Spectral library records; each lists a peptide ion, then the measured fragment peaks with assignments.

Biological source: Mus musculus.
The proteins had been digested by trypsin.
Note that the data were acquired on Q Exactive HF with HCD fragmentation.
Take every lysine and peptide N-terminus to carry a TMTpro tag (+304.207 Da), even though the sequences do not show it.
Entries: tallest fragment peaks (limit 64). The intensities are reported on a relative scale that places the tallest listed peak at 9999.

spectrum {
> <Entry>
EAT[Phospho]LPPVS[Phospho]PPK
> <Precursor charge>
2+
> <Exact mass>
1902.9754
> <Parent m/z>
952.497
m/e,Abundance,ion
138.055,363,
167.082,417,
175.119,263,
195.113,260,internal PP
230.171,1323,
232.178,244,
248.194,248,
264.135,729,
266.150,375,
294.182,269,internal PPV
301.556,688,
301.567,1124,
305.215,1288,cleaved tag
323.226,308,
348.257,347,
363.203,910,
388.288,970,
406.263,942,a1
432.261,375,
434.258,4184,b1
451.321,4292,y1
460.256,365,
477.301,285,a2
504.314,584,y7-H3PO4²⁺
505.295,1678,b2
522.321,568,
548.374,3078,y2
558.358,214,
570.322,330,
575.320,231,
587.328,195,
588.332,9999,b3-H3PO4
606.342,846,
627.416,446,y3-H2O
645.427,5405,y3
655.412,277,
657.427,219,
673.422,2834,
683.407,476,
701.382,223,
701.417,7289,b4-H3PO4
701.453,206,
714.448,1496,y4-H3PO4
719.428,821,
726.330,187,
726.373,373,
732.460,331,
742.442,217,
778.459,226,
798.470,574,b5-H3PO4
813.519,605,y5-H3PO4
823.503,238,
850.497,211,
852.506,376,
854.520,695,
910.570,1048,y6-H3PO4
989.613,887,
994.592,248,b7-H3PO4
1007.623,5898,y7-H3PO4
1025.631,364,
1063.612,745,
1105.598,190,y7
1551.909,236,
1552.912,310,
}
How sure: 99%